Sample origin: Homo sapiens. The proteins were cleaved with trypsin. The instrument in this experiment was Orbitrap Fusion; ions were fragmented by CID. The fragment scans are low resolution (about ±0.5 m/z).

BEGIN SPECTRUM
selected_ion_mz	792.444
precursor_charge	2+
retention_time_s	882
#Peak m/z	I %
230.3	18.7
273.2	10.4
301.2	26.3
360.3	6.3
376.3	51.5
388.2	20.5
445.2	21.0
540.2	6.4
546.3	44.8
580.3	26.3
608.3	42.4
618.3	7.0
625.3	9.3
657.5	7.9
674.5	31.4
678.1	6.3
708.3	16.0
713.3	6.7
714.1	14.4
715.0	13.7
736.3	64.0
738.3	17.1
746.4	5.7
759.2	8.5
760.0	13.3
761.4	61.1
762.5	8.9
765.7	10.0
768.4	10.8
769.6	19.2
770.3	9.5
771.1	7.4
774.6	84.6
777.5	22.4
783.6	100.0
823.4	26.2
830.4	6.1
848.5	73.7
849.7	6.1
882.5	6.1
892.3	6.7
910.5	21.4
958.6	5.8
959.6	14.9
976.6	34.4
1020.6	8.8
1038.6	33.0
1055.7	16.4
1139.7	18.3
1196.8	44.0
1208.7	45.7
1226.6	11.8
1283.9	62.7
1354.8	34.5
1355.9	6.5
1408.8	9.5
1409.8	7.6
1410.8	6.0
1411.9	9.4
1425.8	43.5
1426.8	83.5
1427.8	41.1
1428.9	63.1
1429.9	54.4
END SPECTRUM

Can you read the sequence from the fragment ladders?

In neutral form, the 2+ precursor at m/z 792.444 has a mass of 1582.873 Da.

y ladder, starting at 19.018 for water plus a proton, read from the C-terminus:
y1 376.3: +357.3 = K(+229.16)
y? 546.3: +170.0 = perhaps A + V, or G + L/I (order unknown)
y? 674.5: +128.2 = Q
y? 761.4: +86.9 = S
y? 848.5: +87.1 = S
y? 976.6: +128.1 = Q
y? 1139.7: +163.1 = Y
y? 1196.8: +57.1 = G
y? 1283.9: +87.1 = S
Last y ion to whole peptide (MH+): 300.0 = A with the terminal +229.16

The b series goes from the N-terminus, and its starting value is a proton (1.007):
b1 301.2: +300.2 = A with the terminal +229.16
b2 388.2: +87.0 = S
b3 445.2: +57.0 = G
b4 608.3: +163.1 = Y
b5 736.3: +128.0 = Q
b6 823.4: +87.1 = S
b7 910.5: +87.1 = S
b8 1038.6: +128.1 = Q
b? 1208.7: +170.1 = perhaps A + V, or G + L/I (order unknown)
Remainder from the last b ion to MH+ minus water: 357.2 = K(+229.16)

Partial sequence: [TMT6plex]-ASGYQSSQ[170.1]K[TMT6plex].

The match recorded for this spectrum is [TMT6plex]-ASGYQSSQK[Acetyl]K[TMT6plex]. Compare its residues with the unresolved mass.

- K[Acetyl]: calculated 170.106, observed 170.1
Peptide mass: 1582.872 Da (calculated).

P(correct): 99%
Peak labels:
376.3  y1
546.3  y2
674.5  y3
761.4  y4
848.5  y5
976.6  y6
1139.7  y7
1196.8  y8
1283.9  y9
301.2  b1
388.2  b2
445.2  b3
608.3  b4
736.3  b5
823.4  b6
910.5  b7
1038.6  b8
1208.7  b9
657.5  y3-NH3
830.4  y5-H2O
958.6  y6-H2O
959.6  y6-NH3
892.3  b7-H2O
1020.6  b8-H2O
273.2  a1
360.3  a2
580.3  a4
708.3  a5
882.5  a7
783.6  parent-H2O++
762.5  y4 iso1